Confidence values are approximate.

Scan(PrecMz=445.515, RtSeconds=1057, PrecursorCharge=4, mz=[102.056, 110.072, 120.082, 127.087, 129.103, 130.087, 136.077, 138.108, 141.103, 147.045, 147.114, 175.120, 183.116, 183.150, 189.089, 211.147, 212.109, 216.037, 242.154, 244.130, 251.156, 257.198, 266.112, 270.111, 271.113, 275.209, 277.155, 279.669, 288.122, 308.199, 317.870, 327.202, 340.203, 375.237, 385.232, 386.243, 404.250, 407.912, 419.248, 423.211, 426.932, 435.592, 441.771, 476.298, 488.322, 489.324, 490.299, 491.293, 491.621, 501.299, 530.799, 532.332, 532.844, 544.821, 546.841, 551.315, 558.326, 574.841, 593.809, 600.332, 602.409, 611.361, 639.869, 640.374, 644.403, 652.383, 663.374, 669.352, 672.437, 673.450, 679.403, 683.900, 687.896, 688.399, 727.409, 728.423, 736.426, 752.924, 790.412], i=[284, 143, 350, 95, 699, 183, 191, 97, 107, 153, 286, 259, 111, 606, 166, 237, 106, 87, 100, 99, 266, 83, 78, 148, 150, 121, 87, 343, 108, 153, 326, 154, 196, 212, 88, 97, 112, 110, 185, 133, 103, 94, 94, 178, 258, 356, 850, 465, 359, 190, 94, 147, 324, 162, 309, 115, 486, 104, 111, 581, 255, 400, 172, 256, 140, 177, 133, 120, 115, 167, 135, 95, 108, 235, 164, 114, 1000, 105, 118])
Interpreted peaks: 736.426 = y13++ | 490.299 = b9++ | 129.103 = y1-H2O | 183.150 = int PL-CO | 558.326 = y5 | 491.293 = y13+++ | 611.361 = b11++ | 279.669 = y5++ | 546.841 = b10++ | 147.114 = y1 | 102.056 = imm. E | 251.156 = y4++ | 640.374 = b12++ M+1 | 211.147 = int PL | 688.399 = b13++ | 501.299 = y4 | 130.087 = y1-NH3 | 476.298 = b5 | 652.383 = y11++ | 639.869 = b12++ | 727.409 = y13-H2O++ | 327.202 = b9+++ | 308.199 = b3 | 110.072 = imm. H | 679.403 = b13-H2O++ | 275.209 = y2 | 669.352 = y6-H2O | 404.250 = y3 | 407.912 = b11+++ | 687.896 = y12++ | 752.924 = b14++ | 574.841 = y10-H2O++ | 242.154 = y4-H2O++ | 138.108 = y2++ | 386.243 = y3-H2O | 385.232 = b7++ | 257.198 = y2-H2O
Suggested sequence: PPLPAHRPLLEGPEKK
Certainty: firm
Could also be: none found
Explained intensity: 57%
Backbone bonds with an ion: 11 of 15
Protein match: Dimethyl sulfoxide reductase DmsA (DEACI_1820, A0A8S0XWP5)
Taxon: Acididesulfobacillus acetoxydans
Measured neutral mass: 1778.031 Da
Termini: one end was not made by the enzyme

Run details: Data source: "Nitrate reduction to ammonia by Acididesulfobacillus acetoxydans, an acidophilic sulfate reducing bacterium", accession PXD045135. Species: Acididesulfobacillus acetoxydans. Conditions of this sample: strain: DSM 29876; material: cells; medium: anoxic basal medium with glycerol and yeast extract; time: mid-exponential phase; treatment: nitrate as electron acceptor (20 mM nitrate). enzyme=trypsin. Instrument: Orbitrap Exploris 480 (fragmentation by HCD).